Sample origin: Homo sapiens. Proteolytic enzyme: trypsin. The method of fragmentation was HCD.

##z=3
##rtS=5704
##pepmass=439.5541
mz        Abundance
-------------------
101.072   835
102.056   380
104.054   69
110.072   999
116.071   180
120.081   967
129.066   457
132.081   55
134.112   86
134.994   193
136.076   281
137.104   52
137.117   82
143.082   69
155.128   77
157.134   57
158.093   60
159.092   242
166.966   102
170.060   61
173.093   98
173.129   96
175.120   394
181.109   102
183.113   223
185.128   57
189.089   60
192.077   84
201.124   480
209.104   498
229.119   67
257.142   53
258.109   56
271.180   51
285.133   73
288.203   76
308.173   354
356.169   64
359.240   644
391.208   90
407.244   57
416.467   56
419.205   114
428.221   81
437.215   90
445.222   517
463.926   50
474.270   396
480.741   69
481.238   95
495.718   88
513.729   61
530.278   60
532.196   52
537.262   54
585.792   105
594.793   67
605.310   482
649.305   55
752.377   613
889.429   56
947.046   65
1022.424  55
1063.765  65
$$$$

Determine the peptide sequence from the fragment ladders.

Taking the precursor at m/z 439.5541 with its charge of 3+, we get a neutral mass of 1315.640 Da.

y series, C-terminal end first, starting from the mass of water plus a proton (19.018):
y1 175.120: +156.102 = R
y2 288.203: +113.083 = L/I
y3 359.240: +71.037 = A
y4 474.270: +115.030 = a gap consistent with D
y5 605.310: +131.040 = M
y6 752.377: +147.067 = F
y7 889.429: +137.052 = H
Step from the final y ion to the whole peptide (MH+): 427.22 = an unresolved gap

b series, reading in from the N-terminus, initial value a proton (1.007):
b 129.066: +128.059 = possibly Q, or A + G
b 258.109: +129.043 = E
b 428.221: +170.112 = possibly A + V, or G + L/I

Result: (128.059 Da)E(170.112 Da)HFM(115.030 Da)ALR, incomplete where a mass is shown. Mass does not tell L from I, so L stands for either.

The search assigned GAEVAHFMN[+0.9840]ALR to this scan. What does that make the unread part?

The gap of 128.059 is GA, calculated 128.059.
The gap of 170.112 is VA, calculated 170.106.
The gap of 115.030 is N[+0.9840], calculated 115.027.
Whole peptide: calculated 1315.634 Da, measured 1315.640.

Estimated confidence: 0.99
Assigned peaks: 101.072 (a2) | 102.056 (immonium E) | 104.054 (immonium M) | 110.072 (immonium H) | 120.081 (immonium F) | 129.066 (b2) | 157.134 (internal-AL-CO) | 158.093 (y1-NH3) | 175.120 (y1) | 181.109 (internal-AH-CO) | 185.128 (internal-AL) | 201.124 (internal-EV-CO) | 209.104 (internal-AH) | 229.119 (internal-EV) | 257.142 (internal-HF-CO) | 258.109 (b3) | 271.180 (y2-NH3) | 285.133 (internal-HF) | 288.203 (y2) | 308.173 (internal-VAH) | 359.240 (y3) | 428.221 (b5) | 437.215 (internal-EVAH) | 445.222 (y7 2+) | 474.270 (y4) | 480.741 (y8 2+) | 530.278 (y9 2+) | 585.792 (y10-H2O 2+) | 594.793 (y10 2+) | 605.310 (y5) | 752.377 (y6) | 889.429 (y7)